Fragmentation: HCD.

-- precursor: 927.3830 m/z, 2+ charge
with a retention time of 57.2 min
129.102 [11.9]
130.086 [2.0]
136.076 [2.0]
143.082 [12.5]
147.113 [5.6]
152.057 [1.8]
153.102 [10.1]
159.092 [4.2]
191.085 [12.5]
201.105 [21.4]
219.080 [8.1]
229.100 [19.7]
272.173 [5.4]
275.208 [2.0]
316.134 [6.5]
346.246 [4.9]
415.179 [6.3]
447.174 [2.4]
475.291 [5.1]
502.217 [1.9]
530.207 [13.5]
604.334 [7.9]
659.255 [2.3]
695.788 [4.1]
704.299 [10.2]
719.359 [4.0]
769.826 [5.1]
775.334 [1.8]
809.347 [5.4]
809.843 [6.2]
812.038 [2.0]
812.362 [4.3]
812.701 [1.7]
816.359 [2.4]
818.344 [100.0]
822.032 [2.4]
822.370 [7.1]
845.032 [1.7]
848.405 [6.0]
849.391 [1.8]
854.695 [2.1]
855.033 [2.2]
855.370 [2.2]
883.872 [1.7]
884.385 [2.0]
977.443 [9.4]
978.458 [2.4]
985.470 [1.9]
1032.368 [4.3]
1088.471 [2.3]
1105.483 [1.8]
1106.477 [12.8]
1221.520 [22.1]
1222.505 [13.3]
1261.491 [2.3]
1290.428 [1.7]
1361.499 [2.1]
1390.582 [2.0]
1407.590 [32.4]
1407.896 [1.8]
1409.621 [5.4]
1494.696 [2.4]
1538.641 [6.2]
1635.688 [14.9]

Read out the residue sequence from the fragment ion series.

The precursor sits at m/z 927.3830 with charge 2+, so the neutral mass is 1852.751 Da.

y fragments, read from the C-terminus, starting with one water and one proton (19.018):
y1 147.113: +128.095 = K
y2 275.208: +128.095 = K
y3 346.246: +71.038 = A
y4 475.291: +129.045 = E
y5 604.334: +129.043 = E
y6 719.359: +115.025 = D
y7 848.405: +129.046 = E
y8 977.443: +129.038 = E
y9 1106.477: +129.034 = E
y10 1221.520: +115.043 = D
y11 1407.590: +186.070 = W
y12 1538.641: +131.051 = M
y13 1635.688: +97.047 = P
Step from the final y ion to the whole peptide (MH+): 218.07 = perhaps A + M(+15.99), or M + S (order unknown)

b ions, from the N-terminus, starting at a proton (1.007):
b2 219.080: +218.073 = perhaps A + M(+15.99), or M + S (order unknown)
b3 316.134: +97.054 = P
b4 447.174: +131.040 = M

The steps fix [gap 218.073]PMWDEEEDEEAKK, where a mass stands for residues that they leave open.

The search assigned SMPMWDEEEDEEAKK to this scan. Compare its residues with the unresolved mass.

218.073 Da is SM, whose residues add up to 218.073.
Its calculated mass is 1852.750 Da, and the precursor gives 1852.751.

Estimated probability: 0.99
Annotation:
m/z 129.10: y1-H2O
m/z 130.09: y1-NH3
m/z 147.11: y1
m/z 159.09: imm(W)
m/z 191.09: a2
m/z 201.11: int. MP-CO
m/z 219.08: b2
m/z 229.10: int. MP
m/z 275.21: y2
m/z 316.13: b3
m/z 346.25: y3
m/z 415.18: int. PMW
m/z 447.17: b4
m/z 475.29: y4
m/z 530.21: int. PMWD
m/z 604.33: y5
m/z 659.26: int. PMWDE
m/z 695.79: y11-NH3++
m/z 704.30: y11++
m/z 719.36: y6
m/z 769.83: y12++
m/z 809.35: y13-H2O++
m/z 809.84: y13-NH3++
m/z 818.34: y13++
m/z 848.41: y7
m/z 883.87: y14++
m/z 977.44: y8
m/z 1088.47: y9-H2O
m/z 1106.48: y9
m/z 1221.52: y10
m/z 1390.58: y11-NH3
m/z 1407.59: y11
m/z 1538.64: y12
m/z 1635.69: y13